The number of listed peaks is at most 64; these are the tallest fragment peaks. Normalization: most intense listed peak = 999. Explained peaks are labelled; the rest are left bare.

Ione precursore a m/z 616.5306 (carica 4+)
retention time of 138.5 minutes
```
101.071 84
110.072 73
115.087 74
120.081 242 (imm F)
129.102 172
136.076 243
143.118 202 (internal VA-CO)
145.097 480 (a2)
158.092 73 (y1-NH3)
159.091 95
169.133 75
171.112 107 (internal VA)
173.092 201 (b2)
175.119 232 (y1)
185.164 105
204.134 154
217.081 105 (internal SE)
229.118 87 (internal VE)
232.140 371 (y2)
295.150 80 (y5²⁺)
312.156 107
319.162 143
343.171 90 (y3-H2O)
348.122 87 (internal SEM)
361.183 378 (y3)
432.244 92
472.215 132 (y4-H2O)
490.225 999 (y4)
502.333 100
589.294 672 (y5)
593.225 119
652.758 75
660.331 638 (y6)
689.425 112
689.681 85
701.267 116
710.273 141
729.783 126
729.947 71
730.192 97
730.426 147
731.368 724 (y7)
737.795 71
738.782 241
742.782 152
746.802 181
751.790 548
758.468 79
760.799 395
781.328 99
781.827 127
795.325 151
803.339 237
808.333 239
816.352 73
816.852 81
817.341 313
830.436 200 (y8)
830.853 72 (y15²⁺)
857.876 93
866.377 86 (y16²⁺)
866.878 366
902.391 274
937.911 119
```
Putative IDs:
  TASEMVLADDNFSTIVAAVEEGR with a calcium ion in place of two protons (+37.947 Da); the site is not settled [90%]

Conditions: Sample species: Mus musculus. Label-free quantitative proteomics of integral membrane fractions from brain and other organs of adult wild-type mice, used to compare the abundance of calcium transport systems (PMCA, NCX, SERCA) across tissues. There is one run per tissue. The sample: genotype: wild type; material: heart; extract: integral membrane fraction (carbonate-extracted); time: adult. Proteins were subjected to digestion with trypsin.